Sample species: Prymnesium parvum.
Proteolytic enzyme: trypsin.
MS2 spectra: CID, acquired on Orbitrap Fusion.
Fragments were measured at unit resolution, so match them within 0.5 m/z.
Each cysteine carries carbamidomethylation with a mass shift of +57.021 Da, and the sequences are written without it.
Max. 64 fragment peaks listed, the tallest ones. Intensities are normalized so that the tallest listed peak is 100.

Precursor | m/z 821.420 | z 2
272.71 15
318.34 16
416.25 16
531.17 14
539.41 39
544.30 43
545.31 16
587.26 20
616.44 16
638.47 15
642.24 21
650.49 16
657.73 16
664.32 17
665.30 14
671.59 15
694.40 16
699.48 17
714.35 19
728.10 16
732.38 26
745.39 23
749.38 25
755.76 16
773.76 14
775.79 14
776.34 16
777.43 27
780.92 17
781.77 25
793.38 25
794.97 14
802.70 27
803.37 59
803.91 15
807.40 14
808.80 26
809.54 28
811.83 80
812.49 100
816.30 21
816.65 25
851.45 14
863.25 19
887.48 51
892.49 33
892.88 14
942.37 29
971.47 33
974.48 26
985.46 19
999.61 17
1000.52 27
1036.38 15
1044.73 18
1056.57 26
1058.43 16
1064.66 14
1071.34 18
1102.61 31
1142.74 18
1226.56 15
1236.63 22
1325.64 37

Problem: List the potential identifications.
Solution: AEVEAAALAAEEAVAAR
Confidence: 99%

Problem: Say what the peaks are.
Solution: parent-H2O++ 812.49, y9 887.48, b14 1325.64, y10 1000.52, y7 745.39, b7 642.24, y8 816.30, y12 1142.74, y4 416.25, y6 616.44, b13 1226.56

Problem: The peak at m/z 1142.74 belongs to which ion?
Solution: The peak at m/z 1142.74 is assigned to y12, which represents the last 12 residues (AALAAEEAVAAR), charge 1+.

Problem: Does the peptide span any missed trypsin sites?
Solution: No missed cleavages.

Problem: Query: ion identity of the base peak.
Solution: Ion: parent-H2O++. m/z: 812.49. Corresponds to the whole peptide after loss of water.